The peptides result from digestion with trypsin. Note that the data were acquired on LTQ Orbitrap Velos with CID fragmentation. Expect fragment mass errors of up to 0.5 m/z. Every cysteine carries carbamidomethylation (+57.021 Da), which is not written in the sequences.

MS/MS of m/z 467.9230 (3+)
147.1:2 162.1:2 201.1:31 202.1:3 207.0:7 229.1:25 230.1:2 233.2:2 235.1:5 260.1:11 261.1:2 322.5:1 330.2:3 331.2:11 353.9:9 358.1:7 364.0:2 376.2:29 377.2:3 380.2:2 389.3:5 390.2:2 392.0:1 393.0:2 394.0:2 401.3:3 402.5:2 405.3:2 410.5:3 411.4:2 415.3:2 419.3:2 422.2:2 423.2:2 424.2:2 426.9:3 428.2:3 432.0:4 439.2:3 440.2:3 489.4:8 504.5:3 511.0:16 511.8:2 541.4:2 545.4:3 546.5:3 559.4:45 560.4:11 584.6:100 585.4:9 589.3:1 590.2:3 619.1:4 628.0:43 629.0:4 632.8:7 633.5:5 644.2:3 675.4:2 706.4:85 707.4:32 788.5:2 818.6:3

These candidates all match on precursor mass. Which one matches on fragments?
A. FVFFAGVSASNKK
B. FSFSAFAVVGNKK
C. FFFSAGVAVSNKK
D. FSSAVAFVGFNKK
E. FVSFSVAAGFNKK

B, sequence FSFSAFAVVGNKK. Matched b and y ion counts: 6 for A, 11 for B, 4 for C, 7 for D and 3 for E.

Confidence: 0.99
Peak labels:
* 389.3 = y3
* 545.4 = y5
* 432.0 = y8++
* 511.0 = y10++
* 584.6 = y11++
* 628.0 = y12++
* 235.1 = b2
* 390.2 = y3 isotope